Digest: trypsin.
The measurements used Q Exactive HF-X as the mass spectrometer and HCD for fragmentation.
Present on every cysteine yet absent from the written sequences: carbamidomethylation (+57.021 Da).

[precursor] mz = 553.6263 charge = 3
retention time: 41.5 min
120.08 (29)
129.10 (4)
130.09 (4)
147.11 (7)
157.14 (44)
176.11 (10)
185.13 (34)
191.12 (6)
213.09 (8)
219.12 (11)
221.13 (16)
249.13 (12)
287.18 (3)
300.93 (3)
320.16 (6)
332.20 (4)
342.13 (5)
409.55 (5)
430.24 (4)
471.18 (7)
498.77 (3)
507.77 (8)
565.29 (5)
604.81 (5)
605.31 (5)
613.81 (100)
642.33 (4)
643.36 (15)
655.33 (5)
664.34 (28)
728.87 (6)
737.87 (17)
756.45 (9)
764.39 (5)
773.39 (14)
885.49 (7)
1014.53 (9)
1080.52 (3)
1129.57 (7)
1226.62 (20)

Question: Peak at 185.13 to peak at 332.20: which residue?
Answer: The step is 147.07; phenylalanine (F) has residue mass 147.07 and matches it.

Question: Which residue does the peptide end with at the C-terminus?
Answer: K = lysine.

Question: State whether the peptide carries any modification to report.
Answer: No modifications to list.

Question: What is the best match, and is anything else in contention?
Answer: IAFTPDEEIGRGPEK, 99%

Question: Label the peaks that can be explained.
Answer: 147.11 -> y1, 430.24 -> y4, 643.36 -> y6, 756.45 -> y7, 885.49 -> y8, 1014.53 -> y9, 507.77 -> y9++, 1129.57 -> y10, 565.29 -> y10++, 1226.62 -> y11, 613.81 -> y11++, 664.34 -> y12++, 737.87 -> y13++, 773.39 -> y14++, 185.13 -> b2, 332.20 -> b3, 129.10 -> y1-H2O, 130.09 -> y1-NH3, 498.77 -> y9-H2O++, 604.81 -> y11-H2O++, 655.33 -> y12-H2O++, 728.87 -> y13-H2O++, 764.39 -> y14-H2O++, 157.14 -> a2, 191.12 -> int(AF-CO), 213.09 -> int(PD), 219.12 -> int(AF), 221.13 -> int(FT-CO), 249.13 -> int(FT), 320.16 -> int(AFT), 342.13 -> int(PDE), 471.18 -> int(PDEE), 120.08 -> imm. F, 605.31 -> y11-H2O++ M+1